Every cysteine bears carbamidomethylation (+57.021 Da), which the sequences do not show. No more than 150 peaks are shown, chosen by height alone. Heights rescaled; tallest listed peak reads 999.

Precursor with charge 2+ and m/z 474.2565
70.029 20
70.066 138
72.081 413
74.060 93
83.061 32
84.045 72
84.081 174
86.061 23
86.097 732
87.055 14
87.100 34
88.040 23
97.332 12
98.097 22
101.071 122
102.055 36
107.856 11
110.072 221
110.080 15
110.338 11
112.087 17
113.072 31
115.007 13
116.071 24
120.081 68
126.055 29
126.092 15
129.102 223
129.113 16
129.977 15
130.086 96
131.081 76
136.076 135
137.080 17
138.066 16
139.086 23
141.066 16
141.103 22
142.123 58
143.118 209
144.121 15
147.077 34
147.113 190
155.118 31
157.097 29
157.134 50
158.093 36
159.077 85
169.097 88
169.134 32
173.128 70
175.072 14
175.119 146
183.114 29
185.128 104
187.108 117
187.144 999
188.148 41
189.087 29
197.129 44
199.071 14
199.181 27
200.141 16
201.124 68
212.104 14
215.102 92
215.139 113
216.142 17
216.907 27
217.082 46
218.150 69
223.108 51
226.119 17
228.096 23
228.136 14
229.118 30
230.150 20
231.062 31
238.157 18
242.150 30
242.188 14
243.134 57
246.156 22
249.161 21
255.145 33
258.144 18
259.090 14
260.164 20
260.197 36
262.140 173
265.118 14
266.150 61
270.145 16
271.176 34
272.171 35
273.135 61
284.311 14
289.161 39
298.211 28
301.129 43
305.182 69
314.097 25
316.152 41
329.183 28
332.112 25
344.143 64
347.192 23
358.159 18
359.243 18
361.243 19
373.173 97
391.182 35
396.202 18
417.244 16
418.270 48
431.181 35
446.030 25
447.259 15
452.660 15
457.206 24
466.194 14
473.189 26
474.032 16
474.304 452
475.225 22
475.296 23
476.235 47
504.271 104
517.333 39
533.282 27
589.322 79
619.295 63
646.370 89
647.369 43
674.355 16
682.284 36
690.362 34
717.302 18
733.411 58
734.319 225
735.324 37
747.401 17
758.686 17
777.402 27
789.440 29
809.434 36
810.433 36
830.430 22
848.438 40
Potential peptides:
  VDSEVLSAK [high]
Chemical formula: C40H70N10O16
Explained intensity: 30%
Backbone bonds with an ion: 8 of 8
Protein's organism: Homo sapiens
Order not fixed by the main ion series: none
Matched peaks: [(72.081, "imm(V)"), (84.045, "imm(E-H2O)"), (84.081, "imm(K-NH3)"), (86.097, "imm(L/I)"), (87.100, "imm(L/I) iso1"), (88.040, "imm(D)"), (102.055, "imm(E)"), (129.102, "y1-H2O"), (130.086, "y1-NH3"), (147.113, "y1"), (187.108, "a2"), (200.141, "y2-H2O"), (201.124, "y2-NH3"), (215.102, "b2"), (218.150, "y2"), (305.182, "y3"), (316.152, "internal SEV"), (418.270, "y4"), (431.181, "b4"), (517.333, "y5"), (646.370, "y6"), (647.369, "y6 iso1"), (733.411, "y7"), (830.430, "y8-H2O"), (848.438, "y8")]

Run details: The specimen is from Homo sapiens. The protein sample was treated with trypsin for digestion. Fragmentation was carried out by HCD, with Q Exactive HF as the instrument.